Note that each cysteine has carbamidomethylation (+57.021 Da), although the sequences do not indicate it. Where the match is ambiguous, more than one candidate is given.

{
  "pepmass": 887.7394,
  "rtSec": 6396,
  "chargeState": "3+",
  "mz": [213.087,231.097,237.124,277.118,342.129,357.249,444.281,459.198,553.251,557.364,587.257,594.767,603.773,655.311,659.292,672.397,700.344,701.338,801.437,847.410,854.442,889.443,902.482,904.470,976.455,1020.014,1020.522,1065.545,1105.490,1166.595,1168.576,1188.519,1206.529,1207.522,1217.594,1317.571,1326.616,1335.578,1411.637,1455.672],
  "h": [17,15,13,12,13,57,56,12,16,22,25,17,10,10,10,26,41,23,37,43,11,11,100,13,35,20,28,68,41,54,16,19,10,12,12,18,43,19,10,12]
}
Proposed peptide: ASYHQLFEETECTYTEDISPLK (confidence 99%)
Elemental formula: C117H173N27O42S
Precursor error: +0.4 ppm
Matched intensity: 84%
Taxon: Bacillus atrophaeus
Precursor neutral mass: 2660.196 Da
Residues the ladder does not order: A1-H4, P20-K22
Fragment matches: 357.249 = y3; 444.281 = y4; 557.364 = y5; 672.397 = y6; 801.437 = y7; 902.482 = y8; 1065.545 = y9; 1166.595 = y10; 1326.616 = y11; 1455.672 = y12; 459.198 = b4; 587.257 = b5; 700.344 = b6; 847.410 = b7; 976.455 = b8; 1105.490 = b9; 553.251 = b9^2; 1206.529 = b10; 603.773 = b10^2; 1335.578 = b11; 655.311 = y11-NH3^2; 1188.519 = b10-H2O; 594.767 = b10-H2O^2; 1317.571 = b11-H2O; 659.292 = b11-H2O^2; 213.087 = internal-ET-H2O; 231.097 = internal-ET; 277.118 = internal-FE; 1207.522 = b10 isotope

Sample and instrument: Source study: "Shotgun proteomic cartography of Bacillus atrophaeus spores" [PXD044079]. Organism: Bacillus atrophaeus ATCC 9372. Protease used: trypsin. Instrument of acquisition: Q Exactive HF.